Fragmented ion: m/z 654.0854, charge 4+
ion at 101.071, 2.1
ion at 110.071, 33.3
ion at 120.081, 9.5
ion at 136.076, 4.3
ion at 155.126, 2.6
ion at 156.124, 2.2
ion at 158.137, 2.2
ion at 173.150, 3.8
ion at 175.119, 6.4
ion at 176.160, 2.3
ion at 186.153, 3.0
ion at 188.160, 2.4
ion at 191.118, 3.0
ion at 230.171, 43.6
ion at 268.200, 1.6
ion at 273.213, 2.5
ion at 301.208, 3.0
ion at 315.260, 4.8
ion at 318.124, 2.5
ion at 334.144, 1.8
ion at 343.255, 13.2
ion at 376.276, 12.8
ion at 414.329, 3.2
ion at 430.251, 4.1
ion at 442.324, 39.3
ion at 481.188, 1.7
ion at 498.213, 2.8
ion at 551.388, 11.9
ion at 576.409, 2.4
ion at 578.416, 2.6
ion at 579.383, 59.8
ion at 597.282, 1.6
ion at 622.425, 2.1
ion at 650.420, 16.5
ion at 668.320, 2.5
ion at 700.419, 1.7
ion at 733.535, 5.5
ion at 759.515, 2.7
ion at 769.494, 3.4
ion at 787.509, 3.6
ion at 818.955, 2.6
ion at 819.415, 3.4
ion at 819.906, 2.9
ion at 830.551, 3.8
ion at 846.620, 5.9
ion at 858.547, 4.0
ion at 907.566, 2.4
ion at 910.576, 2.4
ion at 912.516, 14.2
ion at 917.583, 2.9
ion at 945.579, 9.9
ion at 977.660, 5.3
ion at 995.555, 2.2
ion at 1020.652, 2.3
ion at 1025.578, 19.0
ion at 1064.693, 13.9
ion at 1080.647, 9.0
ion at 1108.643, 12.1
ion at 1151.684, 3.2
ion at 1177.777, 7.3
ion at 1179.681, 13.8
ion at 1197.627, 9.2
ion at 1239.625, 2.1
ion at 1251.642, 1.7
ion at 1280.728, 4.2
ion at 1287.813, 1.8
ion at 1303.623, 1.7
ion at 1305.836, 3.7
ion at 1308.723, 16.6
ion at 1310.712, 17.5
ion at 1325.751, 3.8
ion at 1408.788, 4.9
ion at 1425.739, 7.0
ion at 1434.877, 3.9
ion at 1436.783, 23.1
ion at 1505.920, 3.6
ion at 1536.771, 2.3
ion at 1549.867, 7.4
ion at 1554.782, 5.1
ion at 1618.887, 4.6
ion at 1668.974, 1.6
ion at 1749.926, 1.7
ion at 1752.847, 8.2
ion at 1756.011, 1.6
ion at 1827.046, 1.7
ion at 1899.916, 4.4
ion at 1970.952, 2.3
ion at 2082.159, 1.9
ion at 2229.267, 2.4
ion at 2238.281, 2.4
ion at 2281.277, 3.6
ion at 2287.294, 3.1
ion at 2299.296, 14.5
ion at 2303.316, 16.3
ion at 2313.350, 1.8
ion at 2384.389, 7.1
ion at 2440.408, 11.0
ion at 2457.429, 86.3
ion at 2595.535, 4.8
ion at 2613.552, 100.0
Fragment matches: immonium H (110.071), immonium F (120.081), immonium Y (136.076), y1 (175.119), whole tag (230.171), a1 (315.260), y2-NH3 (318.124), b1 (343.255), a2 (414.329), b2 (442.324), y3-NH3 (481.188), y3 (498.213), a3 (551.388), b3 (579.383), y4 (597.282), a4 (622.425), b4 (650.420), y5 (668.320), b6 (912.516), b7-CH4SO (995.555), y6 (1025.578), y8 (1197.627), b9-CH4SO (1239.625), b9 (1303.623), y9 (1310.712), y10 (1425.739), y11-H2O (1536.771), y11 (1554.782), y13-CH4SO (1752.847), y14-CH4SO (1899.916), y15-CH4SO (1970.952)
Proposed sequence: [+229.1629]-IVHAFDM[+15.9949]EDLGDK[+229.1629]AVYC[+57.0215]R - 99%
Modified residues: a TMT 6/10/11-plex tag on the N-terminus, oxidation on M7, a TMT 6/10/11-plex tag on K13 and carbamidomethylation on C17 | Elemental formula: C109[13C]8H183N27[15N]2O34S2 | Calculated mass: 2612.3133 Da | Matched intensity: 41% | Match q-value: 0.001 | Protein's organism: Homo sapiens | Measured neutral mass: 2612.312 Da | Stretches of unproven order: F5-D6, G11-D12, Y16-C17

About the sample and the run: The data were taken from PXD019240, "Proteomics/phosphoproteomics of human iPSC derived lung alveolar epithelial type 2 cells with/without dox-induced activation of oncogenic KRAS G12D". Sample from Homo sapiens. The sample: strain: iPSC line with NKX2-1 GFP and SFTPC tdTomato reporters; material: iPSC-derived alveolar epithelial type 2 cells; genotype: doxycycline-inducible KRAS G12D in AAVS1; extract: whole proteome; tmt mix: doxycycline vs vehicle. The digest was prepared with trypsin. Mass spectrometer used: Q Exactive HF-X. Multiply charged fragments may be listed at their singly charged m/z, since the data were charge-deconvoluted.